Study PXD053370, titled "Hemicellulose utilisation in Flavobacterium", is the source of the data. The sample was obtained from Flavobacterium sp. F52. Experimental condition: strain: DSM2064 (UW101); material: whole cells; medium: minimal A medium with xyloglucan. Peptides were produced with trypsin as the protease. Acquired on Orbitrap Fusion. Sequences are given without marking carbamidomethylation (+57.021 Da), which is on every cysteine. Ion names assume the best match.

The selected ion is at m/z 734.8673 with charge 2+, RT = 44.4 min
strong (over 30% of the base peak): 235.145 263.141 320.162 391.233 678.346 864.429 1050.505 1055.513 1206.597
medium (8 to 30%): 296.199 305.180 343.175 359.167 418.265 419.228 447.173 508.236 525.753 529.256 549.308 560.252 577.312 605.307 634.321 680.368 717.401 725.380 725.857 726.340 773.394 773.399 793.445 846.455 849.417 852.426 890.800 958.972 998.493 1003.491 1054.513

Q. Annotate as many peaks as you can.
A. 305.180 [y3 +TGK], 418.265 [y4 +I], 549.308 [y5 +M], 678.346 [y6 +E], 864.429 [y7 +W], 1050.505 [y8 +W], 525.753 [y8^2], 1206.597 [y10 +GV], 263.141 [b2 +YV], 320.162 [b3 +G], 419.228 [b4 +V], 605.307 [b5 +W], 235.145 [a2], 391.233 [a4], 577.312 [a5], 725.857 [precursor-H2O^2], 343.175 [internal-GVW], 529.256 [internal-GVWW], 560.252 [internal-WEMI]

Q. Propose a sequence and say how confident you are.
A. YVGVWWEMITGK
Confidence in the match: high, 99%

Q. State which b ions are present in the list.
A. b2, b3, b4 and b5.

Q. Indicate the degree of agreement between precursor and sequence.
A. The calculated m/z is 734.8683, so the error is -1.4 ppm.